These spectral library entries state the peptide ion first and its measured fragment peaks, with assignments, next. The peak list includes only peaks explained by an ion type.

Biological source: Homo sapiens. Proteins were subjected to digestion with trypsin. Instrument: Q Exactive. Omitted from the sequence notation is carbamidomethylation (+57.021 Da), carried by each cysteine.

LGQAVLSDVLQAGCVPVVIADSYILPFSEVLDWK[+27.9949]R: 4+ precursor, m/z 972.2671
> 169.13   204 [int VP-CO]
> 175.12   228 [y1]
> 197.13   435 [int VP]
> 217.13   234 [int PF-CO]
> 242.15   135 [int LQ]
> 245.13   190 [int PF]
> 296.20   774 [int VPV]
> 299.17   206 [b3]
> 331.21   209 [y2]
> 332.16   135 [int PFS]
> 370.21   229 [b4]
> 409.28   407 [int PVVI]
> 441.28   205 [a5]
> 461.20   229 [int PFSE]
> 469.28   668 [b5]
> 480.32   256 [int PVVIA]
> 517.29   1017 [y3]
> 560.27   160 [int PFSEV]
> 582.36   580 [b6]
> 595.35   585 [int PVVIAD]
> 632.31   1301 [y4]
> 673.35   183 [int PFSEVL]
> 745.40   1306 [y5]
> 784.42   509 [b8]
> 844.47   441 [y6]
> 865.48   118 [b9-H2O]
> 883.49   1179 [b9]
> 978.56   101 [b10-H2O]
> 996.57   1361 [b10]
> 1042.52   121 [y8-H2O]
> 1060.54   1204 [y8]
> 1124.63   1490 [b11]
> 1178.64   142 [b12-NH3]
> 1195.67   1322 [b12]
> 1207.61   619 [y9]
> 1252.69   803 [b13]
> 1286.65   142 [y10-H2O]
> 1304.66   10000 [y10]
> 1412.72   397 [b14]
> 1417.75   2769 [y11]
> 1493.77   128 [b15-H2O]
> 1511.79   936 [b15]
> 1530.83   891 [y12]
> 1693.90   290 [y13]
> 1780.93   230 [y14]
Match confidence: 0.90

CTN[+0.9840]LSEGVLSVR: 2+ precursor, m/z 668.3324
> 159.11   200 [int SV-CO]
> 173.13   121 [int LS-CO]
> 175.12   718 [y1]
> 187.11   172 [int SV]
> 189.09   181 [int TN[+0.9840]-CO]
> 201.12   385 [int LS]
> 217.08   169 [int TN[+0.9840]]
> 229.12   166 [int N[+0.9840]L]
> 234.09   1252 [a2]
> 244.07   381 [b2-H2O]
> 262.08   1500 [b2]
> 274.19   161 [y2]
> 359.10   1306 [b3-H2O]
> 361.22   1025 [y3]
> 377.11   4194 [b3]
> 462.20   522 [a4]
> 474.30   1343 [y4]
> 490.20   369 [b4]
> 573.37   315 [y5]
> 630.39   3479 [y6]
> 759.43   3010 [y7]
> 829.44   253 [y8-NH3]
> 846.47   10000 [y8]
> 959.55   3118 [y9]
> 1056.57   254 [y10-H2O]
> 1074.58   6543 [y10]
> 1175.62   807 [y11]
Match confidence: 0.99

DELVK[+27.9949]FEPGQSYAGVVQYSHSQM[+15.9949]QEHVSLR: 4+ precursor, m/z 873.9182
> 175.12   615 [y1]
> 217.08   348 [a2]
> 245.08   2103 [b2]
> 256.16   688 [int GVV]
> 283.14   665 [int PGQ]
> 358.16   2408 [b3]
> 375.23   325 [y3]
> 433.21   516 [int K[+27.9949]FE]
> 457.23   710 [b4]
> 613.32   444 [b5]
> 871.42   303 [b7-H2O]
> 1230.59   395 [y10]
> 1239.56   396 [b22++]
> 1270.61   405 [y23-CH4SO++]
> 1302.62   1141 [y23++]
> 1367.65   342 [y11]
> 1617.73   377 [y13]
> 1728.78   927 [y14-NH3]
> 1936.96   529 [y17-CH4SO]
> 2000.95   3279 [y17]
> 2072.01   1861 [y18]
> 2235.06   1595 [y19]
> 2322.09   3416 [y20]
> 2507.16   532 [y22]
> 2540.23   801 [y23-CH4SO]
> 2604.22   10000 [y23]
> 2715.25   328 [y24-H2O]
Match confidence: 0.90